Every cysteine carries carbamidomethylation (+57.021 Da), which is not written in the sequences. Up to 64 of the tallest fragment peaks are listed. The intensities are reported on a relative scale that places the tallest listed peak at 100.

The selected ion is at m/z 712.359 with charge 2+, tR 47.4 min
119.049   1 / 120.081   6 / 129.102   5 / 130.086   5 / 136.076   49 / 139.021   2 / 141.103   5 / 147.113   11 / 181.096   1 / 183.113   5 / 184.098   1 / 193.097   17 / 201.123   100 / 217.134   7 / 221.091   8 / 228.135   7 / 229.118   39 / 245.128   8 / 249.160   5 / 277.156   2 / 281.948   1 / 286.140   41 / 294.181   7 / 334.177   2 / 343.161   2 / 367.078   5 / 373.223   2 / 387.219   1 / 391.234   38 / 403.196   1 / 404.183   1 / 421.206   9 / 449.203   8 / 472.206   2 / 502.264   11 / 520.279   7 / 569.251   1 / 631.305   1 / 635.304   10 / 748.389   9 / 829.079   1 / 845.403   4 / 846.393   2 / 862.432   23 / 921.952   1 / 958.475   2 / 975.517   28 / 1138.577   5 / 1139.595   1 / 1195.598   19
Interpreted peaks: 147.113 -> y1, 294.181 -> y2, 391.234 -> y3, 520.279 -> y4, 635.304 -> y5, 748.389 -> y6, 862.432 -> y7, 975.517 -> y8, 1138.577 -> y9, 1195.598 -> y10, 229.118 -> b2, 286.140 -> b3, 449.203 -> b4, 129.102 -> y1-H2O, 130.086 -> y1-NH3, 277.156 -> y2-NH3, 373.223 -> y3-H2O, 502.264 -> y4-H2O, 845.403 -> y7-NH3, 201.123 -> a2, 421.206 -> a4, 193.097 -> internal GY-CO, 217.134 -> internal PF-CO, 221.091 -> internal GY, 228.135 -> internal LN, 245.128 -> internal PF, 334.177 -> internal LGY, 343.161 -> internal NLD, 472.206 -> internal NLDE, 120.081 -> immonium F, 136.076 -> immonium Y, 846.393 -> y7-NH3 iso1, 1139.595 -> y9 iso1
Best candidate: DLGYLNLDEPFK (prob. 99%)
Formula: C66H98N14O21
Bonds covered: 10 of 11
Precursor neutral mass: 1422.703 Da
Residues the ladder does not order: D1-L2

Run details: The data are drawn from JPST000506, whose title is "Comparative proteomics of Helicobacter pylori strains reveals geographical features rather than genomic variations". Sample conditions: organism: Helicobacter pylori. The peptides come from proteins digested with trypsin.